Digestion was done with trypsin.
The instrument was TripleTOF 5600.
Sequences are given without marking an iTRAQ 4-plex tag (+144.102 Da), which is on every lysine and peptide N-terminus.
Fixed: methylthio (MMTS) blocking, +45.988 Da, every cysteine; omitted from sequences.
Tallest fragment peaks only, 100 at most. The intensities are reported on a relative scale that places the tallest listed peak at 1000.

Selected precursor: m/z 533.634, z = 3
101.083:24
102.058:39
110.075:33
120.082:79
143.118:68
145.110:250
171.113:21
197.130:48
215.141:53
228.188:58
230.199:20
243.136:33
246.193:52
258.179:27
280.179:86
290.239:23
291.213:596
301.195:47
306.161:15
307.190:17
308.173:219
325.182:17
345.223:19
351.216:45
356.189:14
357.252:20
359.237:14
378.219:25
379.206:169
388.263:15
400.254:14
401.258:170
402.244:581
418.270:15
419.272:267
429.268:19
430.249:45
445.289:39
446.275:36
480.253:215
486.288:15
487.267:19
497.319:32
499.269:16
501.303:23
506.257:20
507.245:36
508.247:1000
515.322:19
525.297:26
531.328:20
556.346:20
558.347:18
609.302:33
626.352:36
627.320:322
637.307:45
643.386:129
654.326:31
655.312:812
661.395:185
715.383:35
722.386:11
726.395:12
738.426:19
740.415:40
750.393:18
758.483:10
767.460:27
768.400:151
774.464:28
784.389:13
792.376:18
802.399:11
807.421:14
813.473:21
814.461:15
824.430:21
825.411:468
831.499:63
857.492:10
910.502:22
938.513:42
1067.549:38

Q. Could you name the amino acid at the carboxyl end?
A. Lysine, symbol K.

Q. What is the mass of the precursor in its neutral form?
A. Multiplying (m/z − 1.00728) by 3 gives a neutral mass of 1597.880 Da.

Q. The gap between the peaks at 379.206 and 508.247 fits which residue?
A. gap=129.041; residue=glutamate (E); residue mass=129.043

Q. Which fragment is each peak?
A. 508.247 b3, 655.312 b4, 291.213 y1, 402.244 y2-NH3, 825.411 b6, 627.320 a4, 419.272 y2, 308.173 b1, 480.253 a3, 661.395 y4, 401.258 y2-H2O, 379.206 b2, 768.400 b5, 643.386 y4-H2O, 280.179 a1, 120.082 imm F, 143.118 LG-CO internal, 831.499 y6, 637.307 b4-H2O, 351.216 a2, 938.513 b7, 1067.549 b8, 774.464 y5, 171.113 LG internal, 515.322 y3-NH3, 750.393 b5-H2O, 814.461 y6-NH3, 807.421 b6-H2O

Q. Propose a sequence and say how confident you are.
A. YAEFLGLEIQK, high